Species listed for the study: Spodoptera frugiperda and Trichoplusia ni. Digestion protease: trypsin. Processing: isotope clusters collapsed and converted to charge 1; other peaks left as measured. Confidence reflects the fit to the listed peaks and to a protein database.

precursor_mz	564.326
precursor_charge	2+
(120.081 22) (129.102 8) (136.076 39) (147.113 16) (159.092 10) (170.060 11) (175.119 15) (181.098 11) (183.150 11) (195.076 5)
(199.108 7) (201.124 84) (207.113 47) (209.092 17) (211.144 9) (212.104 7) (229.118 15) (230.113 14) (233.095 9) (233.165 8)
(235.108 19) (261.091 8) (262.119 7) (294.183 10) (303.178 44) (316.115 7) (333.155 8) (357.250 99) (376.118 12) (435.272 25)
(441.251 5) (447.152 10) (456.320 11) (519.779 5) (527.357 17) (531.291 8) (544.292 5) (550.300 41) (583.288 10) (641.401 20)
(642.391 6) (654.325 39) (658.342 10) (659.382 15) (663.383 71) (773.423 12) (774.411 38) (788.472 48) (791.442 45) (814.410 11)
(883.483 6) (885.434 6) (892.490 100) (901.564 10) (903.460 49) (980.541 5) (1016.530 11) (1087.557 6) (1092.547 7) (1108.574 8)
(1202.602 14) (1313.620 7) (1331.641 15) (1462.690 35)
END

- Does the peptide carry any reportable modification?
  No, none to report.

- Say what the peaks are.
  120.081 -> immonium F, 129.102 -> y1-H2O, 147.113 -> y1, 199.108 -> a2, 209.092 -> b2-H2O, 333.155 -> internal FNA, 357.250 -> y3, 456.320 -> y4, 527.357 -> y5, 583.288 -> b5-H2O, 641.401 -> y6, 654.325 -> b6-H2O, 788.472 -> y7

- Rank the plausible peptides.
  EPIFNAVPLK - near certain

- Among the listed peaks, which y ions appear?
  y1, y3, y4, y5, y6 and y7.

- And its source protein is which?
  Phosphatase and actin regulator 4B isoform X1 (LOC118267153, A0A9R0D1N1, Spodoptera frugiperda), residues 367 to 376; the same sequence is also encoded elsewhere (other genes: 2).

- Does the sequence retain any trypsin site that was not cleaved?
  Count: 0.